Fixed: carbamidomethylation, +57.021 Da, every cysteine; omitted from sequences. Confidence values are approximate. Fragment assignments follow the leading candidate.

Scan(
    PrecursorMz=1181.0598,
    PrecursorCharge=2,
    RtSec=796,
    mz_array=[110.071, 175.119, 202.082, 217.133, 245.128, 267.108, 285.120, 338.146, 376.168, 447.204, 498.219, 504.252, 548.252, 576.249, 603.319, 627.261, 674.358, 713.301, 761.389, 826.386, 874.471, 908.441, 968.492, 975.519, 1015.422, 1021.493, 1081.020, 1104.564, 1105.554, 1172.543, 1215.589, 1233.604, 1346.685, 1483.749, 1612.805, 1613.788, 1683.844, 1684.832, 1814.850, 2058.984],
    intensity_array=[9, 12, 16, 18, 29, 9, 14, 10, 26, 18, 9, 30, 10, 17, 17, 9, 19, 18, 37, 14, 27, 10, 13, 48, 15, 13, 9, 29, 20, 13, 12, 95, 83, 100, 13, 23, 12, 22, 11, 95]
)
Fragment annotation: y1 = 175.119 | y4 = 504.252 | y5 = 603.319 | y6 = 674.358 | y7 = 761.389 | y8 = 874.471 | y9 = 975.519 | y10 = 1104.564 | y11 = 1233.604 | y12 = 1346.685 | y13 = 1483.749 | y14 = 1612.805 | y15 = 1683.844 | y16 = 1814.850 | y18 = 2058.984 | b2 = 202.082 | b9 = 1015.422 | y11-H2O = 1215.589 | y18-NH3 2+ = 1021.493 | b3-H2O = 285.120 | precursor-NH3 2+ = 1172.543 | int PF-CO = 217.133 | int PF = 245.128 | int EH = 267.108 | int AEH = 338.146 | int PFM = 376.168 | int PFMA = 447.204 | int PFMAE = 576.249 | immonium H = 110.071 | y15 isotope = 1684.832
Matches: {"NSTPFMAEHLEETLSAVTNNR": "99%"}
Monoisotopic mass: 2360.1067 Da; Precursor mass error: -0.7 ppm; Explained intensity: 86%; Observed mass: 2360.105 Da; Residues the ladder does not order: N1-S2, P4-F5, T18-N20

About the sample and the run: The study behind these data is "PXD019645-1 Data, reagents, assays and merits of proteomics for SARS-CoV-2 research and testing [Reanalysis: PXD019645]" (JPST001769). The data also served to build spectral libraries for DIA and PRM assays of SARS-CoV-2 proteins. Digest: trypsin. Mass spectrometer used: Orbitrap Fusion Lumos.